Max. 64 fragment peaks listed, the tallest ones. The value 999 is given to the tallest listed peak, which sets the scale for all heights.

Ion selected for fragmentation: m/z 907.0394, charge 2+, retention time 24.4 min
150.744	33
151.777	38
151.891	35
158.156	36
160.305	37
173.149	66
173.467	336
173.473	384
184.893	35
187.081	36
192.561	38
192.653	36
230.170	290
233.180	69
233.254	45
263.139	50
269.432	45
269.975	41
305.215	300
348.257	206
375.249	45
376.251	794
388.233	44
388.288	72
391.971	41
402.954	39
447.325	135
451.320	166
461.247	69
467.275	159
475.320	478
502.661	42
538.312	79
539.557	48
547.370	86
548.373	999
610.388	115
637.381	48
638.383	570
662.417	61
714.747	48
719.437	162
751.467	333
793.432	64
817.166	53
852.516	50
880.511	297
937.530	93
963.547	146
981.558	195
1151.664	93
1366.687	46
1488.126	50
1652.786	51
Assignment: [+304.2054]-AVYLETIGNPK[+304.2054]
Certainty: secure, 99%
Could also be: none found
Chemical formula: C69[13C]14H137N19[15N]2O23; Precursor mass error: +2.0 ppm; Explained intensity: 65%; Source protein: Homocysteine/cysteine synthase (MET17, P06106); Protein's organism: Saccharomyces cerevisiae
Matched peaks: y1 = 451.320; y2 = 548.373; y3 = 662.417; y4 = 719.437; b1 = 376.251; b2 = 475.320; b3 = 638.383; b4 = 751.467; b5 = 880.511; b6 = 981.558; b8 = 1151.664; b6-H2O = 963.547; a1 = 348.257; a2 = 447.325; a3 = 610.388; a5 = 852.516; internal VY = 263.139; cleaved tag = 305.215

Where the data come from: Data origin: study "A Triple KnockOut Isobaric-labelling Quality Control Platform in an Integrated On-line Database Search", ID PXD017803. The sample was taken from Saccharomyces cerevisiae. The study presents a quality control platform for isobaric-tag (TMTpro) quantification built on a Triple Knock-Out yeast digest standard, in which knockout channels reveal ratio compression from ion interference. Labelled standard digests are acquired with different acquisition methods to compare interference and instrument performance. Proteins were digested with trypsin. Fragmentation method: HCD.